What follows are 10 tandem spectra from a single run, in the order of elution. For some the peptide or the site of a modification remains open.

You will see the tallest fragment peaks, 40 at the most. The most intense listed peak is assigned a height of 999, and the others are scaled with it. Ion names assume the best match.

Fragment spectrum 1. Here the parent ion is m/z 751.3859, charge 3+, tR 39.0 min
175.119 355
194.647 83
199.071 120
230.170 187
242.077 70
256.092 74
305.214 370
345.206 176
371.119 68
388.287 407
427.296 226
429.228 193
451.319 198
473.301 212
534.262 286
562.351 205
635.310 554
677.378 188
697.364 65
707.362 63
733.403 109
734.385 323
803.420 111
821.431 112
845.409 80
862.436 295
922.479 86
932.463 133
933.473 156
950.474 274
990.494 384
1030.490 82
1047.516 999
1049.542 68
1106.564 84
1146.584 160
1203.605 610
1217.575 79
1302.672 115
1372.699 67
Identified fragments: y1 at 175.119 | y5 at 534.262 | y6 at 635.310 | y7 at 734.385 | y8 at 862.436 | y9 at 933.473 | y10 at 990.494 | y11 at 1047.516 | y12 at 1146.584 | y13 at 1203.605 | y14 at 1302.672 | b2 at 562.351 | b3 at 677.378 | b5 at 821.431 | b6 at 950.474 | b7 at 1049.542 | b8 at 1106.564 | y8-NH3 at 845.409 | y11-NH3 at 1030.490 | y15-H2O^2+ at 707.362 | b5-H2O at 803.420 | b6-H2O at 932.463 | b12-H2O at 1372.699 | a6 at 922.479 | cleaved tag at 305.214
Peptide candidates:
1. K[TMTpro]EDGSEVGVGGAQVTGSNTR [more likely than not]
2. [TMTpro]-KEDGSEVGVGGAQVTGSNTR [less likely]
The site of the modification is ambiguous.

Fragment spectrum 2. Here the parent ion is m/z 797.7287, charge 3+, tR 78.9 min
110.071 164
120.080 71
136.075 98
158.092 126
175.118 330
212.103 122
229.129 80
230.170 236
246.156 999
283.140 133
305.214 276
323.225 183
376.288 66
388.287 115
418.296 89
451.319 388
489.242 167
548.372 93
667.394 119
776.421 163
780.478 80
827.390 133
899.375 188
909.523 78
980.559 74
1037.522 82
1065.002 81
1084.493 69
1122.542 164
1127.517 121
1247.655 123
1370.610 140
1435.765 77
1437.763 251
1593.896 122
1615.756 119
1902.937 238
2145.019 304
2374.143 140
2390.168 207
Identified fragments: y1 at 175.118 | y2 at 246.156 | y4 at 489.242 | y14 at 1615.756 | b4 at 776.421 | b9 at 1247.655 | b14 at 1902.937 | y1-NH3 at 158.092 | y2-NH3 at 229.129 | b16-NH3^2+ at 1065.002 | Y immonium at 136.075 | cleaved tag at 305.214
Peptide candidates:
1. [TMTpro]-RAEDGSVIDYELIDQDAR with a sodium ion in place of a proton (+21.982 Da) (unlocalised) [about even]

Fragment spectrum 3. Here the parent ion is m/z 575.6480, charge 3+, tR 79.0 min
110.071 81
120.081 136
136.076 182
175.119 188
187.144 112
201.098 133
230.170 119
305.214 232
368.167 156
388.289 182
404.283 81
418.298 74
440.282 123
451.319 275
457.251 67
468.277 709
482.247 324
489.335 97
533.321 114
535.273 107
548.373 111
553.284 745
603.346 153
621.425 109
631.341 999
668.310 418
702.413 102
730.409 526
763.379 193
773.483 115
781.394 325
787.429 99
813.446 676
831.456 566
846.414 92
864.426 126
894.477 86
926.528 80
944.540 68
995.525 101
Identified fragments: y1 at 175.119 | y4 at 482.247 | y5 at 553.284 | y6 at 668.310 | y7 at 781.394 | y8 at 894.477 | y9 at 995.525 | b1 at 468.277 | b2 at 631.341 | b3 at 730.409 | b4 at 831.456 | b5 at 944.540 | y7-H2O at 763.379 | b4-H2O at 813.446 | b5-H2O at 926.528 | a1 at 440.282 | a2 at 603.346 | a3 at 702.413 | H immonium at 110.071 | Y immonium at 136.076 | cleaved tag at 305.214
Peptide candidates:
1. [TMTpro]-YYVTIIDAP[Oxidation]GHR [about even]
2. [TMTpro]-YYVTIIDAPGH[Oxidation]R [less likely]
The site of the modification is ambiguous.

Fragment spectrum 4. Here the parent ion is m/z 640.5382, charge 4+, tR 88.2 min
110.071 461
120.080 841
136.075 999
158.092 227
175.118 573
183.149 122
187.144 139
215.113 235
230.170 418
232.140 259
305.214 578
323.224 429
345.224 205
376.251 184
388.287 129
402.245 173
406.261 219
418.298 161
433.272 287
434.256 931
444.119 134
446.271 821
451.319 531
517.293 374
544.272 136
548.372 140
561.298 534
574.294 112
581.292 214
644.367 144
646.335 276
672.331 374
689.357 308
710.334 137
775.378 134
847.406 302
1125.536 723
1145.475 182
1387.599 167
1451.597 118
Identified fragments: y1 at 175.118 | y2 at 232.140 | y3 at 345.224 | y4 at 446.271 | y5 at 561.298 | y6 at 689.357 | b1 at 434.256 | b2 at 581.292 | b3 at 710.334 | b9 at 1451.597 | y1-NH3 at 158.092 | y2-NH3 at 215.113 | y5-NH3 at 544.272 | y6-NH3 at 672.331 | b2-CH4SO at 517.293 | b3-CH4SO at 646.335 | b7-CH4SO at 1145.475 | b9-CH4SO at 1387.599 | a1 at 406.261 | F immonium at 120.080 | Y immonium at 136.075 | cleaved tag at 305.214
Peptide candidates:
1. [TMTpro]-EM[Oxidation]EENFALEAANYQDTIGR plus a calcium ion in place of two protons (+37.947 Da), site not determined [highly likely]

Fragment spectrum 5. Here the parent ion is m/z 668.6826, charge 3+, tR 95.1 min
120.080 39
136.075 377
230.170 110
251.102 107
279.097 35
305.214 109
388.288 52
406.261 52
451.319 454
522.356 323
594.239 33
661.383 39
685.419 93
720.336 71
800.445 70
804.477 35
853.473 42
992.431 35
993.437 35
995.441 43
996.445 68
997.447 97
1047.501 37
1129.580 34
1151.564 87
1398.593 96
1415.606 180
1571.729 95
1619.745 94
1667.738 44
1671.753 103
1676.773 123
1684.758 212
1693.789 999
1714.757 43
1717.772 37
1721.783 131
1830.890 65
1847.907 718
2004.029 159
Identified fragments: y1 at 451.319 | y4 at 853.473 | y6 at 1047.501 | b1 at 406.261 | b7 at 1151.564 | precursor at 2004.029 | F immonium at 120.080 | Y immonium at 136.075 | cleaved tag at 305.214
Peptide candidates:
1. [TMTpro]-TFYQIGDSWEK[TMTpro] with a sodium ion in place of a proton (+21.982 Da); the site is not settled [about even]

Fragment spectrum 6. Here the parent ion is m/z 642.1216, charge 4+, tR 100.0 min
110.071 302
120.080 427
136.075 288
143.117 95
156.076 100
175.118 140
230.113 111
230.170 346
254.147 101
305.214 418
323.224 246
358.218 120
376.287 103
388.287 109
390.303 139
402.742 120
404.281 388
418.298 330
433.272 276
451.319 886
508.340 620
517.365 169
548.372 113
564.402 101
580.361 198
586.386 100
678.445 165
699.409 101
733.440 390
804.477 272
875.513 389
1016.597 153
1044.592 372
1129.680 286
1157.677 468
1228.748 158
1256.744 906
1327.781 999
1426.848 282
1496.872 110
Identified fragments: y1 at 451.319 | y2 at 508.340 | y4 at 678.445 | b1 at 404.281 | b6 at 1044.592 | b7 at 1157.677 | b8 at 1256.744 | b9 at 1327.781 | b10 at 1426.848 | a1 at 376.287 | a6 at 1016.597 | a7 at 1129.680 | a8 at 1228.748 | cleaved tag at 305.214
Peptide candidates:
1. [TMTpro]-VRPLNC[Carbamidomethyl]IVAVSQNMGIGK[TMTpro] at M+1 [almost certain]
Intensity explained: 54%

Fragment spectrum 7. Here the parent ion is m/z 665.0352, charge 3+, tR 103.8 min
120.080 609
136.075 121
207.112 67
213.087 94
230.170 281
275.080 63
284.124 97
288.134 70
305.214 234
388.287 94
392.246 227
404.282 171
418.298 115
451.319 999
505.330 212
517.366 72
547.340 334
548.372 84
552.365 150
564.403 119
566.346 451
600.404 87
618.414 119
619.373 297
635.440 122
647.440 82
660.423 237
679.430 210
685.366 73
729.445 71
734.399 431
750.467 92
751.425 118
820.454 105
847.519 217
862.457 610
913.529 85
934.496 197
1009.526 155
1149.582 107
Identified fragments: y1 at 451.319 | y2 at 566.346 | y3 at 679.430 | y5 at 913.529 | b1 at 392.246 | b2 at 505.330 | b3 at 619.373 | b4 at 734.399 | b5 at 862.457 | b6 at 1009.526 | b8-H2O at 1149.582 | F immonium at 120.080 | cleaved tag at 305.214
Peptide candidates:
1. [TMTpro]-SLNN[Deamidated]QFASFIDK[TMTpro] [almost certain]
Intensity explained: 57%

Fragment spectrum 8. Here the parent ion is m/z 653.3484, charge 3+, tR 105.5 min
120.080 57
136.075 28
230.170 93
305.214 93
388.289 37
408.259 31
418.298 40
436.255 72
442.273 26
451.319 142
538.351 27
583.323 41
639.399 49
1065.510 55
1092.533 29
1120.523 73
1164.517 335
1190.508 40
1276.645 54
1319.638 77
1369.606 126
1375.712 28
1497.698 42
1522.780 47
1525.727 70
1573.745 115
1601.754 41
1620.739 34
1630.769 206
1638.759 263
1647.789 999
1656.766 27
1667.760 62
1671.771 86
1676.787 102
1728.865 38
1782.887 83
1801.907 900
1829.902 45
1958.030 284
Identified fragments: y1 at 451.319 | y2 at 538.351 | y3 at 639.399 | y9 at 1276.645 | y10 at 1375.712 | y11 at 1522.780 | b1 at 436.255 | b2 at 583.323 | b9 at 1319.638 | a1 at 408.259 | precursor at 1958.030 | F immonium at 120.080 | cleaved tag at 305.214
Peptide candidates:
1. [TMTpro]-MFVGGLSWDTSK[TMTpro] plus a sodium ion in place of a proton (+21.982 Da), site not determined [about even]

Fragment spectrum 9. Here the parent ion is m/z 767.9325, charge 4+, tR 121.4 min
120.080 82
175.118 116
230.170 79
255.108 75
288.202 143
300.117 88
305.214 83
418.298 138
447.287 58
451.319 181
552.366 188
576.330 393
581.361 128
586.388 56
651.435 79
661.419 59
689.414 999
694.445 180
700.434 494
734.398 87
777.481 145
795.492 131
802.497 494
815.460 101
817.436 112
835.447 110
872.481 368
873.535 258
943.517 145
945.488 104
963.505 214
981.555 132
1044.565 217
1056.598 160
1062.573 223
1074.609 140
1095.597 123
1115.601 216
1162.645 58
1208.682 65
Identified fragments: y1 at 451.319 | y2 at 552.366 | y3 at 651.435 | y5^2+ at 447.287 | b1 at 418.298 | b4 at 734.398 | b5 at 835.447 | b6 at 963.505 | b7 at 1062.573 | b5-H2O at 817.436 | b6-H2O at 945.488 | b7-H2O at 1044.565 | internal-PSD at 300.117 | cleaved tag at 305.214
Peptide candidates:
1. [TMTpro]-LNSN[Deamidated]TQVVLLSATMPSDVLEVTK[TMTpro] [about even]
2. [TMTpro]-LN[Deamidated]SNTQVVLLSATMPSDVLEVTK[TMTpro] [less likely]
The site of the modification is ambiguous.

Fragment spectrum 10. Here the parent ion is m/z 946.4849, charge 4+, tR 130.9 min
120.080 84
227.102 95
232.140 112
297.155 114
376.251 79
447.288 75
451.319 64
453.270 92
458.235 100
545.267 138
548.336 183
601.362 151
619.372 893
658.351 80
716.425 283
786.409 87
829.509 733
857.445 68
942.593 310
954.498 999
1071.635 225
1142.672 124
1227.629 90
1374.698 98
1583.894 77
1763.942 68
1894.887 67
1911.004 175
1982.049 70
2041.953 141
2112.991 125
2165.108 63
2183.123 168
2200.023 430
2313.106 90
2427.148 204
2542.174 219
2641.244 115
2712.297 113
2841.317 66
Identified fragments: none
Peptide candidates: unidentified

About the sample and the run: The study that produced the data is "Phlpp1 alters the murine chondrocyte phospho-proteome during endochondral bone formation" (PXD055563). The sample was taken from Mus musculus. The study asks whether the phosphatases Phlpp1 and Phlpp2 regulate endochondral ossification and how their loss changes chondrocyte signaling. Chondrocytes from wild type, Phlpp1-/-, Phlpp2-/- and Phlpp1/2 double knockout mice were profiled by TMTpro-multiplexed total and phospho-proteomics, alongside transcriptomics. Conditions of this sample: material: chondrocytes; extract: total protein (unenriched); fraction: 09. Proteins were subjected to digestion with trypsin. The instrument in this experiment was Orbitrap Fusion Lumos.